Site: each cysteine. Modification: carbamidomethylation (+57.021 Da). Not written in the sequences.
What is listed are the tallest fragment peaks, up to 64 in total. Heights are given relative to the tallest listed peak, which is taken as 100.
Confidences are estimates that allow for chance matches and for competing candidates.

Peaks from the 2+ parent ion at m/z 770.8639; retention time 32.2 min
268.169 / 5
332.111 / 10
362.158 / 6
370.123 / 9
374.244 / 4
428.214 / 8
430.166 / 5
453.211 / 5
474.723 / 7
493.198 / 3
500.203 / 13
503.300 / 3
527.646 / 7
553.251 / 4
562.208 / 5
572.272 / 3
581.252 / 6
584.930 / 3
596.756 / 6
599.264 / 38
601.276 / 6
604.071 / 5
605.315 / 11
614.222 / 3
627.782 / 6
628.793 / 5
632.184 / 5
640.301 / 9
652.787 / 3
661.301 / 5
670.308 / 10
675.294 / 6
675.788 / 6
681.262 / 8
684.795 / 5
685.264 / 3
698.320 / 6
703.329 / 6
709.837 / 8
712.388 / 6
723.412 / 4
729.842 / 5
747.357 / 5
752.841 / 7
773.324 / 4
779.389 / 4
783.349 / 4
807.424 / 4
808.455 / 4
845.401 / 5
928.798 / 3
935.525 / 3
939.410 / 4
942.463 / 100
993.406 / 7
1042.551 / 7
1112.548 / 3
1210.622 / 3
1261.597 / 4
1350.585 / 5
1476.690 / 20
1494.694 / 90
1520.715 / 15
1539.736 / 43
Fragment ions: 845.401 -> y7; 942.463 -> y8 +P; 1112.548 -> y10 +AV; 605.315 -> y11++ +P; 332.111 -> b3 +SED; 500.203 -> b5 +PA; 599.264 -> b6 +V; 939.410 -> b9 +PDQ; 712.388 -> y6-H2O; 581.252 -> b6-H2O; 428.214 -> int(QEGL)
Hits: {"SEDPAVPDQEGLQR": "90%"}
PTMs: none | Chemical formula: C63H101N19O26 | Share of listed intensity explained: 33% | Bond coverage: 6 of 13 | Protein: Protein spinster homolog 1 (SPNS1, Q08DX7) | Protein's organism: Bos taurus | Neutral mass: 1539.713 Da

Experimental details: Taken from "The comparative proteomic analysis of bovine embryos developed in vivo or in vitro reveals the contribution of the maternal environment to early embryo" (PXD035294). Taxon: Bos taurus. Enzyme used for proteolysis: trypsin. Instrument used: timsTOF.